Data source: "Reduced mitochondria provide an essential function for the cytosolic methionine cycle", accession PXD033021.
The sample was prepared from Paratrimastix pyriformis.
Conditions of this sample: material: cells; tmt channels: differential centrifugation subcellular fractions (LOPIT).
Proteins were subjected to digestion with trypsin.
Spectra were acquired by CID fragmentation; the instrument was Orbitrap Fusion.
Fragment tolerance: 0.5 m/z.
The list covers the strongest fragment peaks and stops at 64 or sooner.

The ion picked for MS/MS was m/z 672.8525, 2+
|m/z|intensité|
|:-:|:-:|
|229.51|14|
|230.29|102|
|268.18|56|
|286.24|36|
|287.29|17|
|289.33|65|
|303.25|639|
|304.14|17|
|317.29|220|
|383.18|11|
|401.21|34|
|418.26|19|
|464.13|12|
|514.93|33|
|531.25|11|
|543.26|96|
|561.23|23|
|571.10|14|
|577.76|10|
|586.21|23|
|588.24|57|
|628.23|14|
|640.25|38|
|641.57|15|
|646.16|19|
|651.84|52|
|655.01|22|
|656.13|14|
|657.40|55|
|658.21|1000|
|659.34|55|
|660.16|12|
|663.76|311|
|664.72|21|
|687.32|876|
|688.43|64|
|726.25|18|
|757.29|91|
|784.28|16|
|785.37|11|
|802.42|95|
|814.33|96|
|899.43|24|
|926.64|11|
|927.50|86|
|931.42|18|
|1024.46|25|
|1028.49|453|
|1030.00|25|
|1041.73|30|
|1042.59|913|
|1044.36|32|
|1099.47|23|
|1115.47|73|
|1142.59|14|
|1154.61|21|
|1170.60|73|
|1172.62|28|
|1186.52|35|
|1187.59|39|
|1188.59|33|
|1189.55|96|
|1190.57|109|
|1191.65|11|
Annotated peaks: a1 at 289.33; y3 at 303.25; b1 at 317.29; y4-NH3 at 401.21; y10^2 at 514.93; b3 at 543.26; y6 at 588.24; b4-H2O at 640.25; b4 at 658.21; b4+i at 659.34; precursor-H2O^2 at 663.76; y7 at 687.32; y7+i at 688.43; b5 at 757.29; y8 at 802.42; b6 at 814.33; a7 at 899.43; b7 at 927.50; b8-H2O at 1024.46; y10 at 1028.49; b8 at 1042.59; b9 at 1099.47; b10 at 1170.60
Assignment: (tmt)-SPEDVGIDGAR - 99%
Modified residues: a TMT 6/10/11-plex tag on the N-terminus; Molecular formula: C53[13C]4H94N15[15N]O21; Monoisotopic mass: 1343.6884 Da; Error: +1.5 ppm; Intensity explained: 82%; Bond coverage: 9 of 10; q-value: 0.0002; From protein: 18S rRNA biogenesis protein (PAPYR_6717, A0ABQ8UEM5); Position in protein: 264-274; Neutral mass: 1343.690 Da